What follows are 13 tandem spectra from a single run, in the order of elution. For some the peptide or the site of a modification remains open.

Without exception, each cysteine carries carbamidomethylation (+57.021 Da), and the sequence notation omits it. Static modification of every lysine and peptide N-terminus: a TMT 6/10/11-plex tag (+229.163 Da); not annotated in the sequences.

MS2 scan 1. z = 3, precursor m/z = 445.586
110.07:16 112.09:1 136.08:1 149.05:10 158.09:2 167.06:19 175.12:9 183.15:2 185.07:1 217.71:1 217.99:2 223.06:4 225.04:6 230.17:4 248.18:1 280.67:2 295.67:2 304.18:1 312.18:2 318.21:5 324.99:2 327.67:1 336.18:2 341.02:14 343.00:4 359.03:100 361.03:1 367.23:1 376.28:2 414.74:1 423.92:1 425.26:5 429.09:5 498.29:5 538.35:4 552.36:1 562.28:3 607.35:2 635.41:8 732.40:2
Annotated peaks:
ion	m/z
Imm-H	110.07
Imm-R-NH3	112.09
y1-NH3	158.09
y1	175.12
cleaved tag	230.17
y2	312.18
y5²⁺	318.21
p-CH4SO³⁺	423.92
y3	425.26
b3-CH4SO	498.29
y4	538.35
b3	562.28
y5	635.41
b5-CH4SO	732.40
Candidates:
1. M[+15.9949]ANHPLLHR selected as M+1 (confidence 99%)
Elemental formula: C55[13C]4H97N18[15N]O14S
Backbone bonds with an ion: 6 of 8
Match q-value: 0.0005
Residues whose order the peaks leave open: M1-N3

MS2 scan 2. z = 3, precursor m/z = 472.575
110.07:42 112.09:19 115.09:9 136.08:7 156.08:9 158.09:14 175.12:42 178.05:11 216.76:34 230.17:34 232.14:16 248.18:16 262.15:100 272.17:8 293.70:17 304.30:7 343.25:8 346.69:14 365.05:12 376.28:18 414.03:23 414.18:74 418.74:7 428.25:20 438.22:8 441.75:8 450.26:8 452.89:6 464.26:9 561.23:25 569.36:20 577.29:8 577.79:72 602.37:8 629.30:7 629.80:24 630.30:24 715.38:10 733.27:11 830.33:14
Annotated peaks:
ion	m/z
Imm-R-NH3	112.09
y1-NH3	158.09
y1	175.12
cleaved tag	230.17
y2	262.15
b3²⁺	293.70
b1	343.25
b6²⁺	428.25
y5	561.23
b3-NH3	569.36
b9²⁺	577.79
y7	733.27
y8	830.33
Candidates:
1. ISRPGDSDD[-18.0106]SR (confidence 35%)
2. ISRPGDSD[-18.0106]DSR (confidence 30%)
3. ISRPGDS[-18.0106]DDSR (confidence 20%)
Localization is not certain.

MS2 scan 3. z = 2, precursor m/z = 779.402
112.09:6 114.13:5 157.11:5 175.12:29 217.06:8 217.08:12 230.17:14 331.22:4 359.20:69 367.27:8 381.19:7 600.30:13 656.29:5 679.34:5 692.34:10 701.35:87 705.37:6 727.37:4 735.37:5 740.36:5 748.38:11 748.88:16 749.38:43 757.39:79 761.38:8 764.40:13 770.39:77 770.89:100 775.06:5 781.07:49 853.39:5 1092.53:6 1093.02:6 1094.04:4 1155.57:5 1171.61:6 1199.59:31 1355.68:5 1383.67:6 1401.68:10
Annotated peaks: nothing assigned
Candidates: not identified

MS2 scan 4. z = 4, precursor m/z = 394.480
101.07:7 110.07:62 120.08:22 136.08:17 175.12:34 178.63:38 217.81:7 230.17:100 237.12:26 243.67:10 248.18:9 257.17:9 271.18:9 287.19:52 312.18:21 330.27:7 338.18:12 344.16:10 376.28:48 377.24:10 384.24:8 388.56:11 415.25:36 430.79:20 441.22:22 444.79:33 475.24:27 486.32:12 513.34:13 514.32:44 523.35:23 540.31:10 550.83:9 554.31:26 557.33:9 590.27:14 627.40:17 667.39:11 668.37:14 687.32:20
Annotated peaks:
ion	m/z
Imm-H	110.07
Imm-F	120.08
Imm-Y	136.08
y1	175.12
cleaved tag	230.17
b1	287.19
y2	338.18
y5²⁺	344.16
b2	384.24
b4²⁺	444.79
y3	475.24
b6²⁺	550.83
y4	590.27
y5	687.32
Candidates:
1. GPFKPDHYR (confidence 90%)
Elemental formula: C68[13C]8H113N17[15N]2O17
Backbone bonds with an ion: 7 of 8
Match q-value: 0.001
Residues whose order the peaks leave open: F3-K4

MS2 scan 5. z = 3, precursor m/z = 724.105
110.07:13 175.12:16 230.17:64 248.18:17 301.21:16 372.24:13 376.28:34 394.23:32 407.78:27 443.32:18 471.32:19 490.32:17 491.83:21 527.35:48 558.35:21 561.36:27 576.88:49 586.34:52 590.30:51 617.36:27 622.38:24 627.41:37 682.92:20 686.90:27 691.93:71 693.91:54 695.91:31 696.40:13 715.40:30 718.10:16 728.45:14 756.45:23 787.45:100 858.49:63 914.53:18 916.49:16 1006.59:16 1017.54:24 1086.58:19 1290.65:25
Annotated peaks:
ion	m/z
cleaved tag	230.17
y1	376.28
y5²⁺	394.23
b3²⁺	407.78
y2	490.32
b5²⁺	491.83
b6²⁺	527.35
y3	561.36
b7²⁺	576.88
b8²⁺	627.41
b9-H2O²⁺	682.92
b9²⁺	691.93
y5	787.45
y6	916.49
y7	1017.54
Candidates:
1. NKLPAAVTEPEANK selected as M+1 (confidence 99%)
Elemental formula: C88[13C]12H168N21[15N]3O28
Backbone bonds with an ion: 9 of 13
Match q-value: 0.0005
Residues whose order the peaks leave open: N1-L3, P4-A5, P10-E11

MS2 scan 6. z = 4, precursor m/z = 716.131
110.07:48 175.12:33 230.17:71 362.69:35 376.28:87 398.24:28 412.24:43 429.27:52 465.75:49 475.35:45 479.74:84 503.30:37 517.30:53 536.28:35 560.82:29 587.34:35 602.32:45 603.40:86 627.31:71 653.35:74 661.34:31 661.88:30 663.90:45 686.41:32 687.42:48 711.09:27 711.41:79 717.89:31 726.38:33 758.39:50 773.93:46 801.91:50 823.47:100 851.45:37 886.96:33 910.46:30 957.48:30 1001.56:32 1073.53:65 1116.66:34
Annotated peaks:
ion	m/z
y1	175.12
cleaved tag	230.17
b5	661.34
y11²⁺	758.39
y12²⁺	801.91
y13²⁺	851.45
y14²⁺	886.96
b9-H2O	957.48
Candidates:
1. AGESSLGGSLAVSPNPSDKPM[+15.9949]TQR selected as M+1 (confidence 65%)
2. AGESSLGGSLAVSPNPSDKP[+15.9949]MTQR selected as M+1 (confidence 5%)
3. AGESSLGGSLAVSP[+15.9949]NPSDKPMTQR selected as M+1 (confidence 5%)
4. AGESSLGGSLAVSPNP[+15.9949]SDKPMTQR selected as M+1 (confidence 5%)
Localization is not certain.

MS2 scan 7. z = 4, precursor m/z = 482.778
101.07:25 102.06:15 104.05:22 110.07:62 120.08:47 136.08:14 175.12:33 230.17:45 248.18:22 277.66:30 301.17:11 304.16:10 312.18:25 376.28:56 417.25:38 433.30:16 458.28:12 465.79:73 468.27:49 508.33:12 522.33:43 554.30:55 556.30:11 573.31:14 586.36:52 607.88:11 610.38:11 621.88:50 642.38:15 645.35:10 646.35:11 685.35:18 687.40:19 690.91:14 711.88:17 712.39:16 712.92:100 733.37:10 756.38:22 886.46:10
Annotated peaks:
ion	m/z
Imm-Q	101.07
Imm-E	102.06
Imm-M	104.05
Imm-H	110.07
y1	175.12
cleaved tag	230.17
y4²⁺	277.66
y2	304.16
y3	417.25
b2	458.28
b4²⁺	465.79
b5²⁺	522.33
y4	554.30
b3	573.31
b6²⁺	586.36
b7²⁺	621.88
y5	685.35
b8²⁺	687.40
y6	756.38
Candidates:
1. DLDKLQAMHLER selected as M+1 (confidence 99%)
Elemental formula: C78[13C]8H145N21[15N]2O24S
Backbone bonds with an ion: 10 of 11
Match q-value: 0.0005
Residues whose order the peaks leave open: D1-L2

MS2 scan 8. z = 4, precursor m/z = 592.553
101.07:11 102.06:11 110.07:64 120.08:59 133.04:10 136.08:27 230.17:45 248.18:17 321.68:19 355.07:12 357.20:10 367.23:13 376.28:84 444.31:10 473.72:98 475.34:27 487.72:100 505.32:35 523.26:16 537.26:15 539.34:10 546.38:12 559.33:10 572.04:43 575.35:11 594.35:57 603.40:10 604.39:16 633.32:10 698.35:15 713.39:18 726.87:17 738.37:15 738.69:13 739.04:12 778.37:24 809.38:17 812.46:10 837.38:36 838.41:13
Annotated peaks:
ion	m/z
Imm-Q	101.07
Imm-E	102.06
Imm-H	110.07
Imm-F	120.08
Imm-C(cam)	133.04
Imm-Y	136.08
cleaved tag	230.17
b4²⁺	321.68
b5²⁺	357.20
b1	367.23
y1	376.28
y2	505.32
y3	604.39
y9²⁺	698.35
b5	713.39
y10²⁺	778.37
b6	812.46
Candidates:
1. HFAGAVCYETTQFVEK plus a sodium ion in place of a proton (+21.982 Da), site not determined (confidence 90%)

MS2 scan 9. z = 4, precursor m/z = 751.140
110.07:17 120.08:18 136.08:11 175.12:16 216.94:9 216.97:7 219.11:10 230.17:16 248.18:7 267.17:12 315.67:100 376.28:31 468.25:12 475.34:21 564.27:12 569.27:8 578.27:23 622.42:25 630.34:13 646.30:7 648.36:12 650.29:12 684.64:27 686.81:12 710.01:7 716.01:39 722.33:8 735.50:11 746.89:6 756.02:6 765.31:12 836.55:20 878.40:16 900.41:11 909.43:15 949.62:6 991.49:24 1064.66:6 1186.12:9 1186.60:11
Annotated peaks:
ion	m/z
Imm-H	110.07
Imm-F	120.08
cleaved tag	230.17
b3²⁺	315.67
y1	376.28
y2	475.34
y3	622.42
b3	630.34
b16³⁺	646.30
b17³⁺	684.64
b11²⁺	686.81
b18³⁺	722.33
y4	735.50
b19³⁺	756.02
y5	836.55
b15²⁺	900.41
y6	949.62
y7	1064.66
y20²⁺	1186.12
Candidates:
1. REN[+0.9840]GPASEEGDLGQEHDITLFVK selected as M+1 (confidence 90%)
Elemental formula: C124[13C]8H208N32[15N]2O45
Backbone bonds with an ion: 10 of 22
Residues whose order the peaks leave open: R1-N3, G4-D11, L12-E15

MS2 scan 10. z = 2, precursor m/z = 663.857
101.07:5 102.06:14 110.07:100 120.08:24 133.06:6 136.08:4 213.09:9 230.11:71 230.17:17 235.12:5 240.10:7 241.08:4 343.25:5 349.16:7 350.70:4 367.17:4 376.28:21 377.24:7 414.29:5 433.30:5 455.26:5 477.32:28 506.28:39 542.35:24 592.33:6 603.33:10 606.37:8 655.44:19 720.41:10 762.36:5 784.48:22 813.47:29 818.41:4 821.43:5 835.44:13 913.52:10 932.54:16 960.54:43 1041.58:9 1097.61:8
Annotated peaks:
ion	m/z
Imm-E	102.06
Imm-H	110.07
Imm-F	120.08
y1	133.06
y2-NH3	213.09
y2	230.11
cleaved tag	230.17
internal-HP	235.12
y3-H2O	349.16
y3	367.17
b1	377.24
internal-PPLF	455.26
b2	506.28
internal-PPLFH	592.33
b3	603.33
b5	813.47
y7	821.43
a6	932.54
b6	960.54
b7	1097.61
Candidates:
1. FEPPLFHPN (confidence 99%)
Elemental formula: C62[13C]4H92N13[15N]O15
Backbone bonds with an ion: 7 of 8
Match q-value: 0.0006
Residues whose order the peaks leave open: P4-L5

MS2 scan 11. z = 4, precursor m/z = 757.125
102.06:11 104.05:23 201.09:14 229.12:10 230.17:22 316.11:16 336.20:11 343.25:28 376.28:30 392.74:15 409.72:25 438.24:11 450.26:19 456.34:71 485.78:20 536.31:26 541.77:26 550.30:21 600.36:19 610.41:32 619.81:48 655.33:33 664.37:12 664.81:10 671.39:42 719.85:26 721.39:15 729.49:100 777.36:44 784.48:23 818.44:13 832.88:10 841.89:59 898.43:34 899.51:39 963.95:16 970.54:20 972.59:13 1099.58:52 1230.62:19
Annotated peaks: nothing assigned
Candidates: unassigned

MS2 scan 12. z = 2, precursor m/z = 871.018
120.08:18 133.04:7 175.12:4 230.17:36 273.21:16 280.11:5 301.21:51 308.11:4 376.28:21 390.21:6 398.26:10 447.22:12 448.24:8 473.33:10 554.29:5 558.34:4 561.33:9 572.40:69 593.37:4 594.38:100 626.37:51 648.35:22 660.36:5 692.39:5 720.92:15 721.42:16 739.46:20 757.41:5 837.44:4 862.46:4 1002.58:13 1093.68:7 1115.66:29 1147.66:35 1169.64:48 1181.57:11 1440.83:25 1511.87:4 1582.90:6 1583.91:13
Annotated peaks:
ion	m/z
cleaved tag	230.17
a1	273.21
b1	301.21
y1	376.28
b2	398.26
y8²⁺	558.34
y3	572.40
b4	626.37
y11²⁺	720.92
y11²⁺ iso1	721.42
b5	739.46
y7	1002.58
y8	1115.66
b9	1169.64
y11	1440.83
Candidates:
1. APLDIPVPDPVK with a sodium ion in place of a proton (+21.982 Da); the site is not settled (confidence 90%)

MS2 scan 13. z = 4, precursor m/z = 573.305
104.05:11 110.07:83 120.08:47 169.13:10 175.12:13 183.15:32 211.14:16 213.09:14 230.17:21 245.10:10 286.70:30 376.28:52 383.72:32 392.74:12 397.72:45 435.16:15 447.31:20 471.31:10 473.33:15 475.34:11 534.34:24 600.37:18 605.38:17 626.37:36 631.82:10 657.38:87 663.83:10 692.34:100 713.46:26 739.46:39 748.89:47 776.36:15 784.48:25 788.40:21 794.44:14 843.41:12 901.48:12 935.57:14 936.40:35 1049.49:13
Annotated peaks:
ion	m/z
Imm-H	110.07
Imm-F	120.08
cleaved tag	230.17
y1	376.28
b5²⁺	397.72
y2	447.31
b2	471.31
y3	534.34
y4	605.38
b9²⁺	631.82
b4	657.38
y9²⁺	663.83
y10²⁺	692.34
y11²⁺	748.89
b5	794.44
b12²⁺	843.41
Candidates:
1. QLADHLGFEFFEASAK and a sodium ion in place of a proton (+21.982 Da), position not fixed by the fragments (confidence 90%)

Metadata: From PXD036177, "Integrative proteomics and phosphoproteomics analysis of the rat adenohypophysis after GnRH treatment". The sample analysed here came from Rattus norvegicus. Experimental condition: material: adenohypophysis; multiplexed conditions: negative control and GnRH (gonadorelin) treated. Digestion was done with trypsin. How were the spectra acquired? On Q Exactive HF, using HCD.